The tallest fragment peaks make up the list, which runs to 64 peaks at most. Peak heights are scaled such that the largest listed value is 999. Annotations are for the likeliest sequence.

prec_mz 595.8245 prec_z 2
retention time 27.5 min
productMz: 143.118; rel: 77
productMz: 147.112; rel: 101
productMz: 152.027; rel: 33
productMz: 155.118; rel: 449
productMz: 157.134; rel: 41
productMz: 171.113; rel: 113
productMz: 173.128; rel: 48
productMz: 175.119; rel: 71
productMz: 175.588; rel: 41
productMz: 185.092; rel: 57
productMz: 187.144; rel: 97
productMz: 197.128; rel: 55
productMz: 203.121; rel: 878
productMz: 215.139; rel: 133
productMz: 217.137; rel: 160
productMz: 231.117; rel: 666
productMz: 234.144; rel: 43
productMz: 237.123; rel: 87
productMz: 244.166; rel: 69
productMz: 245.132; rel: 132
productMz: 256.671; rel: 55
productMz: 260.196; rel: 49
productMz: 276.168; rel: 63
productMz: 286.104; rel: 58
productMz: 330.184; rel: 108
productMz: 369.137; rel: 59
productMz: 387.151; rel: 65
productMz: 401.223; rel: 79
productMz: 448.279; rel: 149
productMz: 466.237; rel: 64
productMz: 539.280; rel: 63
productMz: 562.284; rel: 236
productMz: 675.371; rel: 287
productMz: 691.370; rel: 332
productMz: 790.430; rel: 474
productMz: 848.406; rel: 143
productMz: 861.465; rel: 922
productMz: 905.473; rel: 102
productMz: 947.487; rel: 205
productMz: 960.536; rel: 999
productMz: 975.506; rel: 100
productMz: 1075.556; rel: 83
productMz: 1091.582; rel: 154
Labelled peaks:
y1	147.11
y2	260.20
y4	448.28
y6	691.37
y7	790.43
y8	861.47
y9	960.54
y10	1091.58
b2	231.12
b3	330.18
b4	401.22
a2	203.12
int VA-CO	143.12
int VA	171.11
int TL-CO	187.14
int TL-H2O	197.13
int TL	215.14
Best hit: VMVAVNESTLK (confident)
Chemical formula: C51H91N13O17S | Intensity explained: 66% | Backbone bonds with an ion: 8 of 10 | Precursor neutral mass: 1189.634 Da

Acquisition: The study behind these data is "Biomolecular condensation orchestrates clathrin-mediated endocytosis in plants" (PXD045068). The sample under study is from Arabidopsis thaliana. Sample details: strain: PSB-D; material: cell suspension culture. The digest was prepared with trypsin. For these measurements the instrument was Q Exactive.